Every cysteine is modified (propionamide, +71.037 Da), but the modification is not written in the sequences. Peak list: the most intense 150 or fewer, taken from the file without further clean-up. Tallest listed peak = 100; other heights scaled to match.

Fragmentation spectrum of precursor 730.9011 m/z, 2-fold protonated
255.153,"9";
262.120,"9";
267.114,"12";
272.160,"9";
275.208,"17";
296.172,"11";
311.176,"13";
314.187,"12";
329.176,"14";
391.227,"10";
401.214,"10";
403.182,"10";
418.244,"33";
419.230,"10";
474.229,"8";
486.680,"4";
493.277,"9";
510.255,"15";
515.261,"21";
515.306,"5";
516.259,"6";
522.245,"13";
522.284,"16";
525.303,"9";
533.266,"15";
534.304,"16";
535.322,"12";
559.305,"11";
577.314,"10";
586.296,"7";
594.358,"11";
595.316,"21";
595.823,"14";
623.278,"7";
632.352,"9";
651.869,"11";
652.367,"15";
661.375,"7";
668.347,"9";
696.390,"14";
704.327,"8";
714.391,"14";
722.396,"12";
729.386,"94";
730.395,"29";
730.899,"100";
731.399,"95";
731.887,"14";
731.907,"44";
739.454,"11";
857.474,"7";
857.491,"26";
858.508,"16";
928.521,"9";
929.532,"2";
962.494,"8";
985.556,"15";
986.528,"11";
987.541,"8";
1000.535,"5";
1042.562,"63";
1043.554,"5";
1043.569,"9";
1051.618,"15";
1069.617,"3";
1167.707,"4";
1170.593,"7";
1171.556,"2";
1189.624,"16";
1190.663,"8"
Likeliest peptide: ASIFGGAKPVDTAAR
Est. probability: 99%
Close rivals: nothing close
Modifications: none; Error: +6.4 ppm; Intensity explained: 53%; Backbone bonds with an ion: 8 of 14; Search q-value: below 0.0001; From protein: Eukaryotic translation initiation factor 4B (EIF4B, P23588); Position in protein: 358-372; Protein's organism: Homo sapiens; Measured neutral mass: 1459.788 Da; Peptide ends: one end was not made by the enzyme; Residues the ladder does not order: A1-S2, K8-V10, T12-R15
Annotated peaks: {"418.24": "y4", "857.49": "y8", "985.56": "y10", "493.28": "y10²⁺", "1042.56": "y11", "1189.62": "y12", "595.32": "y12²⁺", "651.87": "y13²⁺", "272.16": "b3", "419.23": "b4", "533.27": "b6", "928.52": "b10", "522.28": "b11²⁺", "401.21": "b4-H2O", "515.26": "b6-H2O", "586.30": "b7-H2O", "714.39": "b8-H2O", "722.40": "p-NH3²⁺", "730.90": "p²⁺", "262.12": "internal-FGG", "595.82": "y12²⁺+i", "652.37": "y13²⁺+i", "731.40": "p²⁺+i", "731.91": "p²⁺+2i", "929.53": "b10+i", "1043.57": "y11+i"}

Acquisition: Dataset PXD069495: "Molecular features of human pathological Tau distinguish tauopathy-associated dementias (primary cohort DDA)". The sample material stems from Homo sapiens. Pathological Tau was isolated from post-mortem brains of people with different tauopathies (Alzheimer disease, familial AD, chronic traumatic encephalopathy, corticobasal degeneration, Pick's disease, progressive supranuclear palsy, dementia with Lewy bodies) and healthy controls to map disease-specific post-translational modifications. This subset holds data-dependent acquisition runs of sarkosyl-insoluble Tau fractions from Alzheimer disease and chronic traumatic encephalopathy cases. Recorded for this sample: material: cerebral cortex; clinical group: chronic traumatic encephalopathy; extract: sarkosyl-insoluble fraction. Digestion of the proteins employed trypsin. Acquisition instrument: timsTOF Pro.